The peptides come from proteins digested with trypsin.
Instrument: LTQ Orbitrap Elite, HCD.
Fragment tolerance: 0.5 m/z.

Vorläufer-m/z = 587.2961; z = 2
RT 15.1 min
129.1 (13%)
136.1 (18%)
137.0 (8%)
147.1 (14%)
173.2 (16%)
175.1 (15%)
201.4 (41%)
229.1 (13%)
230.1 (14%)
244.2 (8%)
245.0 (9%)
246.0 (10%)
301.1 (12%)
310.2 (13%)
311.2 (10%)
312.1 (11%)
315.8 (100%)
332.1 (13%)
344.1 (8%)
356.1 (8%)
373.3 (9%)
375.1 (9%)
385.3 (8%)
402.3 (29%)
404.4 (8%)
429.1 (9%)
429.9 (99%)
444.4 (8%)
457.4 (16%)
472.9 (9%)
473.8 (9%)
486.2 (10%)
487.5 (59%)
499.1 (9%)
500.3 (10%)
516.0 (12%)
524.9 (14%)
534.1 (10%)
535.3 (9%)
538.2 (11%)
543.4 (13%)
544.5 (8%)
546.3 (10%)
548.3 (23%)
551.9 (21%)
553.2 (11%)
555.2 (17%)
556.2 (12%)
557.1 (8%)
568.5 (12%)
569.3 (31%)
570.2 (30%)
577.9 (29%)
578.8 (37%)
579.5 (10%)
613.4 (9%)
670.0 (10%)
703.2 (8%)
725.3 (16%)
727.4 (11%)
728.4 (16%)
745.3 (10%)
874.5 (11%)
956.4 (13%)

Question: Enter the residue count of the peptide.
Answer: 10 residues.

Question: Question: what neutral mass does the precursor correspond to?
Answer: Take the m/z, subtract 1.00728, multiply what remains by 2, and you get 1172.578 Da.

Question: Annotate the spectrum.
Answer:
* 175.1 = y1 +R
* 246.0 = y2 +A
* 402.3 = y3 +R
* 315.8 = y5++ +ID
* 745.3 = y6 +D
* 373.3 = y6++
* 429.9 = y7++ +I
* 487.5 = y8++ +D
* 551.9 = y9++ +E
* 201.4 = b2 +AE
* 429.1 = b4 +DI
* 229.1 = y2-NH3
* 613.4 = y5-NH3
* 173.2 = a2
* 500.3 = y4-NH3 or b9++

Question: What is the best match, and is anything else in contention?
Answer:
* AEDIDIDRAR [firm, 99%]